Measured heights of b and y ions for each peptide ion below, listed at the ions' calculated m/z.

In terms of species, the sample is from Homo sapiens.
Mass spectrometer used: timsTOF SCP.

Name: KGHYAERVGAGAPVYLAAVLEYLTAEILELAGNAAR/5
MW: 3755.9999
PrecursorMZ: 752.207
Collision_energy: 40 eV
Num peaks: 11
431.236 731 y4
488.258 760 y5
535.281 171 b10++
559.295 723 y6
672.379 597 y7
697.370 932 b14++
778.902 999 b15++
801.421 686 y8
835.444 365 b16++
914.505 276 y9
1027.589 239 y10

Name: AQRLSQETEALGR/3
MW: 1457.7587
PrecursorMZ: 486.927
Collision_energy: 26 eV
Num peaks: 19
232.140 309 y2
323.680 623 y6++
342.693 721 b6++
345.224 502 y3
356.204 623 b3
407.214 448 b7++
416.262 654 y4
457.738 188 b8++
469.288 452 b4
522.259 426 b9++
545.304 999 y5
556.320 224 b5
614.320 233 b11++
646.352 493 y6
684.379 681 b6
694.368 435 y12++
775.394 390 y7
813.421 448 b7
914.469 255 b8

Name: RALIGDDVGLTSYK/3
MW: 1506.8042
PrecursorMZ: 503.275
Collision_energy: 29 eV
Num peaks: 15
310.176 512 y2
341.230 302 b3
371.198 931 b7++
420.732 999 b8++
454.314 321 b4
498.256 555 y4
499.245 389 y9++
511.335 691 b5
611.340 623 y5
626.362 265 b6
668.361 555 y6
741.389 314 b7
882.457 506 y8
897.479 432 b9
1054.505 475 y10

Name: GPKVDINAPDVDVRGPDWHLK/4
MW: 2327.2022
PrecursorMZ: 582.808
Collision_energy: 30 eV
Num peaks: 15
362.703 999 b7++
382.245 452 b4
497.272 502 b5
554.307 608 y9++
610.356 385 b6
661.354 720 y11++
718.868 597 y12++
724.399 647 b7
767.394 524 y13++
767.405 419 b15++
795.436 452 b8
852.436 307 y7
859.934 536 y15++
1008.537 324 y8
1222.633 441 y10